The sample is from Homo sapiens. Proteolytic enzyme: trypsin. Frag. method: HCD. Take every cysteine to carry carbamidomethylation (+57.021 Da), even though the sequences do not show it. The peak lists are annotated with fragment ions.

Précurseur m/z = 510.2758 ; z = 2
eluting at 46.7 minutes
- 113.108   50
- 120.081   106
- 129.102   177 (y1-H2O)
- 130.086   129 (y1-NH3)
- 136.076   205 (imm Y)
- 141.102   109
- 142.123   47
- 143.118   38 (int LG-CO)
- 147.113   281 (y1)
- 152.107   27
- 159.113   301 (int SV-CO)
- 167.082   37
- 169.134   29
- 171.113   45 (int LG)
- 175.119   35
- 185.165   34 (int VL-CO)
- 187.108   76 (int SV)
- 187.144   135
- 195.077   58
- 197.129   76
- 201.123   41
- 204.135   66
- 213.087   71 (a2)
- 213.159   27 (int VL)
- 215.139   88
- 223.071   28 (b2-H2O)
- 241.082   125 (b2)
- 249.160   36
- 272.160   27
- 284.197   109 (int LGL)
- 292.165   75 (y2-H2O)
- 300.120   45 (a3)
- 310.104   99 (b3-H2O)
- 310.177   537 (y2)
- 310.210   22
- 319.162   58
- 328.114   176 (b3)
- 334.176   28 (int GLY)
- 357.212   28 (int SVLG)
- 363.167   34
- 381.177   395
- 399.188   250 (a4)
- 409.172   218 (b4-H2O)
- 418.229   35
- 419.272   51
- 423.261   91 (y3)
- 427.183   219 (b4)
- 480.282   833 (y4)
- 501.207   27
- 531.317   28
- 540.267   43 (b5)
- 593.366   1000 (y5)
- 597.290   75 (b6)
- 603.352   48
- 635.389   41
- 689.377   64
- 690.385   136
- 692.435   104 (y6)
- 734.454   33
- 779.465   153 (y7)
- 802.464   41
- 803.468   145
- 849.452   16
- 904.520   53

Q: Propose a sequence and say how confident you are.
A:
#1 (pyro)-QESVLGLYK [99%]

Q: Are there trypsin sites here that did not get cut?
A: The peptide contains none.

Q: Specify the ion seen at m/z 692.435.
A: The signal at m/z 692.435 is annotated y6: the last 6 residues (VLGLYK), charge 1+.